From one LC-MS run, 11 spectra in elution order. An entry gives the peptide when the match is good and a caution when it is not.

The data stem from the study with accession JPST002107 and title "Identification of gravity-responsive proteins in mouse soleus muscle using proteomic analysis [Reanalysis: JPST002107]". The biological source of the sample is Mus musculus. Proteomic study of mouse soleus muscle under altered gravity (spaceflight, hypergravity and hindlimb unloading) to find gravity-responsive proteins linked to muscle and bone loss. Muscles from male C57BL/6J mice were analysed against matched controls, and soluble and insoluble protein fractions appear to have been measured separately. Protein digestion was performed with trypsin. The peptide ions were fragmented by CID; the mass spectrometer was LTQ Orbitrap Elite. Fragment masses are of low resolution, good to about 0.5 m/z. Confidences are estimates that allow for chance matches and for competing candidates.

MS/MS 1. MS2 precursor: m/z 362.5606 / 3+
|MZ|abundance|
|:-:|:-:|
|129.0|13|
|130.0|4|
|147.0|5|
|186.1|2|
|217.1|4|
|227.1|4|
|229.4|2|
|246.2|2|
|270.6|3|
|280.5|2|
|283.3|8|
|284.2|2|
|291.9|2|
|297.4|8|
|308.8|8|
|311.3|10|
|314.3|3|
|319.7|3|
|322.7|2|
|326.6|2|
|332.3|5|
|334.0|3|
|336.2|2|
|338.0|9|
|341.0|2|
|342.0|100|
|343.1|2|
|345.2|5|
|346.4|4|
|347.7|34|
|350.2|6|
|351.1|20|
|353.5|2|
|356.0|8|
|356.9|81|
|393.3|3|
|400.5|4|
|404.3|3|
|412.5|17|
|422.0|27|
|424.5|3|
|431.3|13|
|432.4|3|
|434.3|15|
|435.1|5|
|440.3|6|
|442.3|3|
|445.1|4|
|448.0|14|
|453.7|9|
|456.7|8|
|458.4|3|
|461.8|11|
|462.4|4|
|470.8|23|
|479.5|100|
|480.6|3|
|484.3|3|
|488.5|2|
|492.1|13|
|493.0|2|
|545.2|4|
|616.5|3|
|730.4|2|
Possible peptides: {"KDLLK(cam)ANVK": "70%", "other": "30%"}
Peak identities: {"y3-H2O": 342.0, "y8^2+": 479.5, "y7^2+": 422.0, "y4": 431.3, "y1-H2O": 129.0, "b8-NH3^2+ or b8-H2O^2+": 461.8, "y1": 147.0, "y4 isotope": 432.4, "y2": 246.2}

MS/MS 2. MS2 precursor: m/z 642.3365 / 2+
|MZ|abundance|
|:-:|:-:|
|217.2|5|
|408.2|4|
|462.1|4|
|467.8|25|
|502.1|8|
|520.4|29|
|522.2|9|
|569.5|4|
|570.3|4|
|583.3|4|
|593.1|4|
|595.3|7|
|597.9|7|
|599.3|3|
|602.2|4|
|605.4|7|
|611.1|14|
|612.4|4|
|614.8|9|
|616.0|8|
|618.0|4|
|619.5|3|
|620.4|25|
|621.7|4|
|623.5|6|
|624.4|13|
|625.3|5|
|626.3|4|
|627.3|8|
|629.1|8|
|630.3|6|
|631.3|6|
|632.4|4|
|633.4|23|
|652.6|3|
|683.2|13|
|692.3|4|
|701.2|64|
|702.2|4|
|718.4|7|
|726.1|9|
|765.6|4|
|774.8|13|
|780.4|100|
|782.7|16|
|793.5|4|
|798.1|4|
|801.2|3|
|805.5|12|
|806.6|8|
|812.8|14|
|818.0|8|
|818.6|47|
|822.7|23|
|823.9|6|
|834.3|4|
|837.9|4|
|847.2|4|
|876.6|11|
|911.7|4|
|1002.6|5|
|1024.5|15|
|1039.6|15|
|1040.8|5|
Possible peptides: {"MIYASSK(cam)DAIK": "60%", "MIYASSKD(cam)AIK": "10%", "other": "30%"}
The doubt is over which residue is modified.
Peak identities (best match): {"y9^2+": 520.4, "precursor-H2O^2+": 633.4, "b9": 1024.5, "y9": 1039.6, "y7": 805.5, "y8": 876.6, "y7 isotope": 806.6, "y6": 718.4, "a2": 217.2, "y9 isotope": 1040.8, "b3": 408.2}

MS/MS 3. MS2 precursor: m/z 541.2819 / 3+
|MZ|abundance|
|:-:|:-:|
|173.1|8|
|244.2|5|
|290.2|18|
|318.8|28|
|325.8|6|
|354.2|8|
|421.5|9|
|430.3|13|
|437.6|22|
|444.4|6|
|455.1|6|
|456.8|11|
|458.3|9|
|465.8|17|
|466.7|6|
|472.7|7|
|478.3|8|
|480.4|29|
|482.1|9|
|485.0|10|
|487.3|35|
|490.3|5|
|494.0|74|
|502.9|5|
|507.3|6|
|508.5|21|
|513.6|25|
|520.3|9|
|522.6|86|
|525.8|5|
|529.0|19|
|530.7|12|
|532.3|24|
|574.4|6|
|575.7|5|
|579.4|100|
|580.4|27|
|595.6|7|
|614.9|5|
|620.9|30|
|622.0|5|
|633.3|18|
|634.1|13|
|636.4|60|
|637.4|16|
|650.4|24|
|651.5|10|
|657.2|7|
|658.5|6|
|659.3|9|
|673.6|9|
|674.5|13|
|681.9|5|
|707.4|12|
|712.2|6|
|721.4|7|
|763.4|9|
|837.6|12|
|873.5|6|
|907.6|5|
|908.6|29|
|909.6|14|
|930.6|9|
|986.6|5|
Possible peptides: {"MQK(cam)EITALAPSTM(ox)K": "20%", "(cam)-MQKEITALAPSTM(ox)K": "10%", "MQKE(cam)ITALAPSTM(ox)K": "5%", "other": "65%"}
The doubt is over which residue is modified.
Peak identities (best match): {"y5": 579.4, "b9^2+": 522.6, "y5 isotope": 580.4, "y6": 650.4, "y5^2+": 290.2, "y6-NH3": 633.3, "b7^2+": 430.3, "y6 isotope": 651.5, "y7": 763.4, "a5": 659.3, "y4": 482.1, "b4": 574.4, "y6^2+": 325.8, "y12^2+": 681.9}

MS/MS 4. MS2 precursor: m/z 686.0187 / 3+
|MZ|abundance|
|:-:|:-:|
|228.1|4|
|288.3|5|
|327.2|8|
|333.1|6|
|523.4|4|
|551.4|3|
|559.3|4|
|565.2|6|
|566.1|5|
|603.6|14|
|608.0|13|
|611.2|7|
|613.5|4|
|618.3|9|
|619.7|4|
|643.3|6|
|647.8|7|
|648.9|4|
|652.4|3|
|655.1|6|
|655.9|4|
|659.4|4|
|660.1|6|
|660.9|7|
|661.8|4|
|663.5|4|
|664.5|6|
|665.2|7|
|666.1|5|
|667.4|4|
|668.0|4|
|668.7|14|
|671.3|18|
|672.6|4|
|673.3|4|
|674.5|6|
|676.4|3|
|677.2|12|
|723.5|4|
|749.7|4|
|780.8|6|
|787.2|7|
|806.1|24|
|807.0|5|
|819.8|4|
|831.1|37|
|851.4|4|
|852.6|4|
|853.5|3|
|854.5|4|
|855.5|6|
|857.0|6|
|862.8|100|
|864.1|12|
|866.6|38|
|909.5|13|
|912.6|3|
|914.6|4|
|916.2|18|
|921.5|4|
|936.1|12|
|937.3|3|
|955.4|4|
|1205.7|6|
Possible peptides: {"(cam)-FKLNYKPQEEYPDLSK": "55%", "FK(cam)LNYKPQEEYPDLSK": "20%", "other": "25%"}
The doubt is over which residue is modified.
Peak identities (best match): {"y14^2+": 862.8, "y13^2+": 806.1, "y10^2+ or b9^2+": 603.6, "y15^3+": 618.3, "b13^2+": 855.5, "b2": 333.1, "y11^2+": 667.4, "b15^2+": 955.4, "b5": 723.5, "y5": 559.3}

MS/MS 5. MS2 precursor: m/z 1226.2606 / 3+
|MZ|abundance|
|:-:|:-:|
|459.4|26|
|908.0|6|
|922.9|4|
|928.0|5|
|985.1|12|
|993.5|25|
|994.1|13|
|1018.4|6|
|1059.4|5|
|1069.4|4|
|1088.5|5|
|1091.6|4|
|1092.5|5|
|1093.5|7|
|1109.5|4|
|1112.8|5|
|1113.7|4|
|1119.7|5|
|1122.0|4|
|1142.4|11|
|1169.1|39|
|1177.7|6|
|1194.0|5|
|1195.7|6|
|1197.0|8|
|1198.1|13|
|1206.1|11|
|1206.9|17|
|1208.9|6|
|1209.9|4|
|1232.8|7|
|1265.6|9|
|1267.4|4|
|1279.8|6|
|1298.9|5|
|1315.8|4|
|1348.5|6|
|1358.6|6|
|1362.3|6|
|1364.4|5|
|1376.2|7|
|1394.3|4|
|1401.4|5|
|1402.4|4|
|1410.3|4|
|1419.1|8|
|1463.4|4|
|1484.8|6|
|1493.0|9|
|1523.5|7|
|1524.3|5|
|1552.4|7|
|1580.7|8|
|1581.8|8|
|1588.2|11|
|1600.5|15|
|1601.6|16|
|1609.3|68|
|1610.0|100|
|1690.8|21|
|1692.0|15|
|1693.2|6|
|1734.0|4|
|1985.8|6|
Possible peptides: {"GDNQSPIELHTK(cm)DIKHDPSLQPWSASYDPGSAK": "30%", "GDNQSPIELHTKDIK(cm)HDPSLQPWSASYDPGSAK": "10%", "other": "60%"}
The doubt is over which residue is modified.
Peak identities (best match): {"b28^2+": 1610.0, "y31^3+": 1169.1, "y5": 459.4, "y16": 1690.8, "b21^2+": 1206.9, "b28-NH3^2+": 1601.6, "y16 isotope": 1692.0, "b17^2+": 994.1, "b17-H2O^2+": 985.1, "y28^2+": 1588.2, "b20^2+": 1142.4, "y12": 1265.6, "b27^2+": 1552.4, "b23^2+": 1348.5, "y24^2+": 1362.3, "y20^2+": 1092.5, "y28^3+": 1059.4, "b10": 1091.6}

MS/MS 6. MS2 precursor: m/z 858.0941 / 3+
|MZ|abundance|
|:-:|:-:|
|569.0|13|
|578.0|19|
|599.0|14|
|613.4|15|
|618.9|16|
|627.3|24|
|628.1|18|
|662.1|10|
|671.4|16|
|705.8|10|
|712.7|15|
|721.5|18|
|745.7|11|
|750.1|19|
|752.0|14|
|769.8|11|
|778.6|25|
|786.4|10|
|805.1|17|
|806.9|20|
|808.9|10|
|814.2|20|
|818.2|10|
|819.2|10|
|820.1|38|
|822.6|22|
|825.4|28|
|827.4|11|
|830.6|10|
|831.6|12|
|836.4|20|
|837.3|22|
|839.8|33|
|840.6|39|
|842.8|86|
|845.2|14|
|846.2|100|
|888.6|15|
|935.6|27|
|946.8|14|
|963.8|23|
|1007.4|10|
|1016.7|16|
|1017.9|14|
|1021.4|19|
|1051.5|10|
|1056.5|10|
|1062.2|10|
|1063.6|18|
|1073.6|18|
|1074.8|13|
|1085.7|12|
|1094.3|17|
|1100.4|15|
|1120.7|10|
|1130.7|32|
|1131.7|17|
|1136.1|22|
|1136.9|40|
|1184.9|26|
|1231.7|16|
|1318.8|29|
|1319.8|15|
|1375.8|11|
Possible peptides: {"WNTEDK(cm)VSHVSTGGGASLELLEGK": "30%", "other": "70%"}
Peak identities: {"b16^2+": 842.8, "y22^2+": 1136.9, "y12": 1130.7, "y14": 1318.8, "y11": 1073.6, "b10^2+": 628.1, "y12 isotope": 1131.7, "y10": 1016.7, "b11^2+ or y6-NH3": 671.4, "y13": 1231.7, "y14 isotope": 1319.8, "y8": 888.6, "y11 isotope": 1074.8, "b21^2+": 1120.7}

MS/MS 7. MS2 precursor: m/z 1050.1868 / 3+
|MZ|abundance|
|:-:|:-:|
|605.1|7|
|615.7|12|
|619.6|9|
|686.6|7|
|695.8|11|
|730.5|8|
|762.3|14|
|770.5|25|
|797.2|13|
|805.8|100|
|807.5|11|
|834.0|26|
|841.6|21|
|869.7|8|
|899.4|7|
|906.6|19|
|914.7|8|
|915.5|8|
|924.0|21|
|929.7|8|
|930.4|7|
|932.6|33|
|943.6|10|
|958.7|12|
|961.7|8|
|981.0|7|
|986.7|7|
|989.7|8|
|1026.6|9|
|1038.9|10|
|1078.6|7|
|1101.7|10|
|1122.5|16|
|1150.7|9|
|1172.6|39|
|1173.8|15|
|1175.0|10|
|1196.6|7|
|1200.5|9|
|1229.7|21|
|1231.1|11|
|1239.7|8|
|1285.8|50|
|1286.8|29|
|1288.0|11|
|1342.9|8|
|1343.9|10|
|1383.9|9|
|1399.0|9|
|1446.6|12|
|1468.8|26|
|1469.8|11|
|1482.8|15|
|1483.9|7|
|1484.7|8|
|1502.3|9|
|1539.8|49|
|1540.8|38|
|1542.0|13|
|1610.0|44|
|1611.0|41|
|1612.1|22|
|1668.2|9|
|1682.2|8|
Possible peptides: {"(cam)-YGKDATNVGDEGGFAPNILENNEALELLK": "40%", "YGK(cam)DATNVGDEGGFAPNILENNEALELLK": "20%", "YGKD(cam)ATNVGDEGGFAPNILENNEALELLK": "5%", "other": "35%"}
The doubt is over which residue is modified.
Peak identities (best match): {"y14^2+": 805.8, "y11": 1285.8, "b15": 1539.8, "y14": 1610.0, "y14 isotope": 1611.0, "y10": 1172.6, "b15 isotope": 1540.8, "b18^2+": 932.6, "y11 isotope": 1286.8, "b14": 1468.8, "b15^2+": 770.5, "b8": 906.6, "y21^2+": 1122.5, "b7": 807.5, "b14 isotope": 1469.8, "b21-H2O^2+": 1101.7, "y12": 1399.0, "y9-NH3": 1026.6, "y8": 929.7, "y16^2+": 914.7, "b10": 1078.6, "y6": 686.6}

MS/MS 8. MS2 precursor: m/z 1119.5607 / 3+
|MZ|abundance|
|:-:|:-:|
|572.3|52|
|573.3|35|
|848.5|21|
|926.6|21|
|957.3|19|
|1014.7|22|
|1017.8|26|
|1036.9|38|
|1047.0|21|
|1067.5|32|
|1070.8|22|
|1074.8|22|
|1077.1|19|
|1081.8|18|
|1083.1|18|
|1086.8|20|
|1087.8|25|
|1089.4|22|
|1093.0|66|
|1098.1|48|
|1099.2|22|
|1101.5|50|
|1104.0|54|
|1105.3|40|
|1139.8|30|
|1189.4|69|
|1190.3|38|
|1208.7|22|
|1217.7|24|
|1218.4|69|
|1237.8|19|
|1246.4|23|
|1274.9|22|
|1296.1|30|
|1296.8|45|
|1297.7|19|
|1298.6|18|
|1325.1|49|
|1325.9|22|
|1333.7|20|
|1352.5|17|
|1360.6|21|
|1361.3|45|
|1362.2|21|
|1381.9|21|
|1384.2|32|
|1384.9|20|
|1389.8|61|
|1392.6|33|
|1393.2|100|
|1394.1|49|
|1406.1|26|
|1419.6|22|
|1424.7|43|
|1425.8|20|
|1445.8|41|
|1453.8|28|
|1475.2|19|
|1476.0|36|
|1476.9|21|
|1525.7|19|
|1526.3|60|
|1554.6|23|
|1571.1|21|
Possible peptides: {"TFTTQETITNAETAK(cm)EWFLEAAKDPSAVAK": "30%", "other": "70%"}
Peak identities: {"b24^2+": 1393.2, "y22^2+": 1218.4, "y25^2+": 1389.8, "y6": 572.3, "y24^2+": 1325.1, "y28^3+": 1036.9, "y26^2+": 1453.8, "y28^2+": 1554.6, "y23^2+": 1274.9, "b11": 1208.7, "b15^2+": 848.5, "y11": 1086.8, "y10": 957.3}

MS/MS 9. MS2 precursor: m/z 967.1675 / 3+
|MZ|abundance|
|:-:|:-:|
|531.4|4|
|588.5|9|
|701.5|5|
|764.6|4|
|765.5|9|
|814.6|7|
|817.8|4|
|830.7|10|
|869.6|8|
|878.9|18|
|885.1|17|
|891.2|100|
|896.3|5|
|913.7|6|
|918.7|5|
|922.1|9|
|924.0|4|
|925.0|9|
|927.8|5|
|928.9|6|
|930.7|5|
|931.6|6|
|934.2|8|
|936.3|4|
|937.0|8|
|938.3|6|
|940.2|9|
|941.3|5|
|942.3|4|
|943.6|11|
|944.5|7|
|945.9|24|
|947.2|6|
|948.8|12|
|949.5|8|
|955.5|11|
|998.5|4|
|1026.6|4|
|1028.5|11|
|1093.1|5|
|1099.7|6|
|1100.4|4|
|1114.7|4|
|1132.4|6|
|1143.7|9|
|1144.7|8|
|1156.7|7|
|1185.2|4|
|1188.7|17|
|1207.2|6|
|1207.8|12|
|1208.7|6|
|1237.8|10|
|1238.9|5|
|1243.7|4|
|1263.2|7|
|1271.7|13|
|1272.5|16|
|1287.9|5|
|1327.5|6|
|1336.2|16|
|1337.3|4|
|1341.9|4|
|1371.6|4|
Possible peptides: {"DIQENDEEAVQ(deam)VKEQSILELGSLLAK": "80%", "DIQENDEEAVQVKEQ(deam)SILELGSLLAK": "5%", "other": "15%"}
The doubt is over which residue is modified.
Species: Mus musculus
Peak identities (best match): {"y24^3+": 891.2, "b15^2+ or y16^2+": 878.9, "b11": 1272.5, "y24^2+": 1336.2, "y12": 1271.7, "y22^2+": 1207.8, "y9": 943.6, "y19^2+": 1028.5, "y8": 830.7, "y11": 1143.7, "y6": 588.5, "y11 isotope": 1144.7, "y9 isotope": 944.5, "y15^2+": 814.6, "b20^2+": 1156.7, "y20^2+": 1093.1, "y7": 701.5, "y5": 531.4, "b21^2+": 1185.2, "b24^2+": 1341.9, "b12": 1371.6}

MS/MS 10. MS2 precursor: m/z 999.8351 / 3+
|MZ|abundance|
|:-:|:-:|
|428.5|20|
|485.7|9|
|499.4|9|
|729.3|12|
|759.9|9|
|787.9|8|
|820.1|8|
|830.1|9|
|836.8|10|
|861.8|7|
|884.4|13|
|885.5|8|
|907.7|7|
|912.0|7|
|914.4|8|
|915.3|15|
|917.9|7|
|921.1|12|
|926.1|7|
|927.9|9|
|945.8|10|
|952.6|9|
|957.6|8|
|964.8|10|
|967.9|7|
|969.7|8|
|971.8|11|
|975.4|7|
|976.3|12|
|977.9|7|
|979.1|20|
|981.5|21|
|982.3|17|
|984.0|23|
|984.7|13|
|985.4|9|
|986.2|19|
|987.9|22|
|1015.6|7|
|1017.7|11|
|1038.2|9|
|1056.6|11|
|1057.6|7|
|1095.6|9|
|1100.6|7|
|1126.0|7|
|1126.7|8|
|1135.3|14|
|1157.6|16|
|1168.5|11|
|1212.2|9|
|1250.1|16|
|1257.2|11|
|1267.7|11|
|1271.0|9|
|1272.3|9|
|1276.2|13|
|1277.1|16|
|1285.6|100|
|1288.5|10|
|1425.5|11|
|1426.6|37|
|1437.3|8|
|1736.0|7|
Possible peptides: {"SKIVEFLQ(deam)SFDEITAMTGDGVNDAPALK": "50%", "SKIVEFLQSFDEITAMTGDGVNDAPALK at M+1": "5%", "other": "45%"}
Either deamidation, or the instrument picked a heavier isotope.
Peak identities (best match): {"y24^2+ or b24^2+": 1285.6, "b27^2+": 1426.6, "y10-H2O": 981.5, "y4 or b4": 428.5, "y12": 1157.6, "b23^2+": 1250.1, "y9": 884.4, "b16^2+": 921.1, "b17^2+": 971.8, "y20-H2O^2+": 1017.7, "y11": 1056.6, "a11": 1267.7, "y13": 1288.5, "y23-H2O^2+": 1212.2, "y5": 499.4, "b14^2+": 820.1, "y9 isotope": 885.5, "b21-H2O^2+": 1126.7, "b9-H2O": 1015.6, "b16-H2O^2+": 912.0}

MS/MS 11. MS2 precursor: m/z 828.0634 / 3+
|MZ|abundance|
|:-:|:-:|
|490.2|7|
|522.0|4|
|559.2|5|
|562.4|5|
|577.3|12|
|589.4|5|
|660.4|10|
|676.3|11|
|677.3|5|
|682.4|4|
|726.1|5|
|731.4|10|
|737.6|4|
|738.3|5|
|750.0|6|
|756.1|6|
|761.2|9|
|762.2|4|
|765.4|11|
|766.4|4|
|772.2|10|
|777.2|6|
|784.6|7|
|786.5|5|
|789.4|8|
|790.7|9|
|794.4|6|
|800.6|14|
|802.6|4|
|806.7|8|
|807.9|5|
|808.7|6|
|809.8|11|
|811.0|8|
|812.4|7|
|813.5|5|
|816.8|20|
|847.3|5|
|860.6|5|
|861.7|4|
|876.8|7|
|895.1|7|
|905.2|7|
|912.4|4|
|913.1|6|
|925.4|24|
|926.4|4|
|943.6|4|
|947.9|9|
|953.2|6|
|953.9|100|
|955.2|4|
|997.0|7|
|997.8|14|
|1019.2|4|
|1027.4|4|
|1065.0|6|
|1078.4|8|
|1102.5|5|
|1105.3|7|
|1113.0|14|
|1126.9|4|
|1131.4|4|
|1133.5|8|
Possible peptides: {"(cam)-TASEMVLADDNFSTIVAAVEEGR": "70%", "other": "30%"}
Peak identities: {"y18^2+": 953.9, "b5": 577.3, "b6": 676.3, "y7": 731.4, "y6": 660.4, "b18^2+": 947.9, "b7": 789.4, "y4": 490.2, "b6 isotope": 677.3, "b5-H2O": 559.2, "y9": 943.6}